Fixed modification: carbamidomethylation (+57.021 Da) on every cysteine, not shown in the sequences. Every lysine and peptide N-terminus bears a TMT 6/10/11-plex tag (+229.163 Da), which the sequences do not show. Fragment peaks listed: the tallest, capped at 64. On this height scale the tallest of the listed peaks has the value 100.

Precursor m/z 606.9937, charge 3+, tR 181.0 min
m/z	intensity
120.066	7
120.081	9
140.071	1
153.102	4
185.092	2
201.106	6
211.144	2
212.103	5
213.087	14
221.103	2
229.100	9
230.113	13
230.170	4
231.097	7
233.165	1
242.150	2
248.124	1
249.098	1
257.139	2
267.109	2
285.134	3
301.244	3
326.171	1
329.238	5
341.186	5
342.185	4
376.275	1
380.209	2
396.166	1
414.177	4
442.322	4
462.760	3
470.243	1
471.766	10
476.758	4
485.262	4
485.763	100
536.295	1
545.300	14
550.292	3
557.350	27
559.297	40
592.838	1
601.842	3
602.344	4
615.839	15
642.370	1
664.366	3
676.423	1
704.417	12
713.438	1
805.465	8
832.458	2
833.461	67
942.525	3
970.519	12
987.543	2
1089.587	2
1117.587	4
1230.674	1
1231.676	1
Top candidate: VLDFEHFLPMLQT 99%
PTMs: only the fixed ones; Chemical formula: C83[13C]4H132N17[15N]O22S; Share of listed intensity explained: 82%; Source protein: Myosin light polypeptide 6 (MYL6, P60660); Protein's organism: Homo sapiens; Residues the ladder does not order: M10-L11
Ion assignments:
| m/z | ion |
|---|---|
| 120.066 | y1 |
| 120.081 | F immonium |
| 201.106 | PM-CO internal |
| 211.144 | LP internal |
| 229.100 | PM internal |
| 230.113 | y2-H2O |
| 230.170 | cleaved tag |
| 231.097 | y2-NH3 |
| 242.150 | LQ internal |
| 248.124 | y2 |
| 249.098 | EH-H2O internal |
| 257.139 | HF-CO internal |
| 267.109 | EH internal |
| 285.134 | HF internal |
| 301.244 | a1 |
| 329.238 | b1 |
| 342.185 | LPM internal |
| 396.166 | FEH-H2O internal |
| 414.177 | FEH internal |
| 442.322 | b2 |
| 470.243 | PMLQ internal |
| 476.758 | b6-H2O 2+ |
| 485.763 | b6 2+ |
| 550.292 | b7-H2O 2+ |
| 557.350 | b3 |
| 559.297 | b7 2+ |
| 615.839 | b8 2+ |
| 664.366 | b9 2+ |
| 676.423 | a4 |
| 704.417 | b4 |
| 805.465 | a5 |
| 833.461 | b5 |
| 942.525 | a6 |
| 970.519 | b6 |
| 1089.587 | a7 |
| 1117.587 | b7 |
| 1230.674 | b8 |
| 1231.676 | b8 isotope |

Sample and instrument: Taxon: Homo sapiens. Sample conditions: material: lung tissue; clinical group: never-smoker lung adenocarcinoma without EGFR or ALK alteration; extract: tryptic peptides, high-pH reversed-phase fraction, global proteome; fraction: 18. Proteins were proteolysed with trypsin. Instrument = Q Exactive; fragmentation = HCD.